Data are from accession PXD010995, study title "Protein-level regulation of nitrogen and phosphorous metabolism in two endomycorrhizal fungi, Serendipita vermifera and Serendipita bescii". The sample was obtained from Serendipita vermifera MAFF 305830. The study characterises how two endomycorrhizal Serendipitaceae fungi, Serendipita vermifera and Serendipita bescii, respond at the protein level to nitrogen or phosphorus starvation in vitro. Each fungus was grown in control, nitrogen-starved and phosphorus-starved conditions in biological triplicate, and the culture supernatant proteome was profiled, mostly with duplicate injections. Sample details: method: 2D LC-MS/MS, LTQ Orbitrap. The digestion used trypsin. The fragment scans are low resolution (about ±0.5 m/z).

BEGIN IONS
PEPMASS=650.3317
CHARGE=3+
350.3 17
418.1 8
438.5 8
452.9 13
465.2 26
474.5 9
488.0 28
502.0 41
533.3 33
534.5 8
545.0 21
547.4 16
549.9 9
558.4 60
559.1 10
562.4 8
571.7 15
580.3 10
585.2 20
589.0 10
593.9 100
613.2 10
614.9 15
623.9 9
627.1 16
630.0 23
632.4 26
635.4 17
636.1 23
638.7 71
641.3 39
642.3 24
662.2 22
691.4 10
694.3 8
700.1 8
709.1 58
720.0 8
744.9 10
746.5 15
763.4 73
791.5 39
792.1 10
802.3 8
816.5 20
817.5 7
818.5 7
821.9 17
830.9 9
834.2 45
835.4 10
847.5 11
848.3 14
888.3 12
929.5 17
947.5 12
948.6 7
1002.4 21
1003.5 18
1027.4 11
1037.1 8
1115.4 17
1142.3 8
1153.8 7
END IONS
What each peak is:
b(3)	350.3
y(3)	418.1
b(10)²⁺	502.0
y(4)	533.3
y(4)+i	534.5
b(11)²⁺	558.4
b(12)²⁺	593.9
y(5)	662.2
b(14)²⁺	709.1
y(6)	763.4
y(15)-H2O²⁺	791.5
a(8)	818.5
b(16)²⁺	830.9
y(7)	834.2
y(7)+i	835.4
b(17)²⁺	888.3
y(8)	947.5
y(8)+i	948.6
b(10)	1002.4
b(11)	1115.4
Rank 1: VHLPVDQGGVLATEN(deam)Q(deam)NR
Match confidence: 60%
Other contenders: VHLPVDQGGVLATEN(deam)QN(deam)R, probability 25%; VHLPVDQGGVLATENQ(deam)N(deam)R, probability 15%
Source protein: chitin deacetylase (M408DRAFT_16846, A0A0C3B5V2)
Residues: 249-266
Taxon: Serendipita vermifera